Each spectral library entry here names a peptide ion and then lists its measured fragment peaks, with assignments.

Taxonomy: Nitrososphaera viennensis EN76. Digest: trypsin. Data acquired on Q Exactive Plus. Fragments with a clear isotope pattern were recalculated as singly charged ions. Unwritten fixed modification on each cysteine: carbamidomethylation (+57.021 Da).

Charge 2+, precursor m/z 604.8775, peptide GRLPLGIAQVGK
- 84.045 | 0.04 "immonium Q-NH3",
- 84.081 | 0.14 "immonium K-NH3",
- 86.097 | 0.19 "immonium L/I",
- 89.071 | 0.02,
- 101.071 | 0.12 "immonium Q",
- 101.108 | 0.01 "immonium K",
- 129.102 | 0.25 "y1-H2O",
- 130.087 | 0.07 "y1-NH3",
- 136.076 | 0.04,
- 147.113 | 0.16 "y1",
- 157.134 | 0.02,
- 173.128 | 0.02,
- 175.119 | 0.03,
- 183.149 | 0.02,
- 186.124 | 0.09 "y2-H2O",
- 187.108 | 0.01 "y2-NH3",
- 197.103 | 0.04 "b2-NH3",
- 200.103 | 0.09 "int. AQ",
- 200.139 | 0.01,
- 201.123 | 0.01,
- 204.134 | 0.46 "y2",
- 214.130 | 0.05 "b2",
- 272.170 | 0.01,
- 303.203 | 0.20 "y3",
- 327.215 | 0.04 "b3",
- 375.753 | 0.01,
- 414.237 | 0.03 "y4-NH3",
- 431.263 | 0.03 "y4",
- 441.775 | 0.01 "y9^2",
- 453.780 | 0.02 "b9^2",
- 502.300 | 0.07 "y5",
- 509.355 | 0.01 "a5",
- 537.348 | 0.02 "b5",
- 594.371 | 0.07 "b6",
- 612.382 | 0.02,
- 665.409 | 0.02,
- 672.405 | 0.03 "y7",
- 679.461 | 0.11 "a7",
- 707.456 | 0.17 "b7",
- 750.498 | 0.04 "a8",
- 778.494 | 0.24 "b8",
- 840.381 | 0.01,
- 878.559 | 0.05 "a9",
- 879.537 | 0.02,
- 882.543 | 0.06 "y9",
- 906.552 | 0.36 "b9",
- 977.625 | 0.19 "a10",
- 1005.618 | 0.15 "b10",
- 1062.640 | 0.06 "b11",
- 1080.662 | 0.04,
- 1208.748 | 1.00 "parent"
Estimated confidence: 0.99